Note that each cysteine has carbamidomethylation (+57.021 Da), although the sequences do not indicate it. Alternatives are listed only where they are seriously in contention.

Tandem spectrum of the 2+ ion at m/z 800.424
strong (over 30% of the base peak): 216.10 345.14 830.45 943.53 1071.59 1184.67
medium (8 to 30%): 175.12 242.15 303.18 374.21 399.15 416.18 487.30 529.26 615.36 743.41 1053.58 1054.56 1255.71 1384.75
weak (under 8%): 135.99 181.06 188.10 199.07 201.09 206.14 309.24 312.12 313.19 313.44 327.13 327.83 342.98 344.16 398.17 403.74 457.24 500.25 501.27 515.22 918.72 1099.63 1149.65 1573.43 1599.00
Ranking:
1) SQEAIQLSQQLAQR (prob. 0.99)
Bonds covered: 12 of 13; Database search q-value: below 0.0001; Protein: Chaperone protein ClpB (clpB, A5FED1); Location: 10-23; Protein's organism: Flavobacterium johnsoniae; Neutral mass: 1598.833 Da
Peaks accounted for:
  175.12 y1
  188.10 a2
  199.07 b2-NH3
  201.09 EA internal
  216.10 b2
  242.15 IQ internal
  303.18 y2
  313.19 AIQ internal
  327.13 b3-H2O
  344.16 SQQ internal
  345.14 b3
  374.21 y3
  398.17 b4-H2O
  399.15 b4-NH3
  416.18 b4
  457.24 QLSQ internal
  487.30 y4
  501.27 a5
  529.26 b5
  615.36 y5
  743.41 y6
  830.45 y7
  943.53 y8
  1053.58 y9-H2O
  1054.56 y9-NH3
  1071.59 y9
  1184.67 y10
  1255.71 y11
  1384.75 y12

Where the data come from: The sample originates from Flavobacterium johnsoniae UW101. Sample details: strain: UW101; extract: SDS-PAGE gel bands, trypsin digest. Digestion was done with trypsin. MS/MS acquired on Orbitrap Fusion Lumos.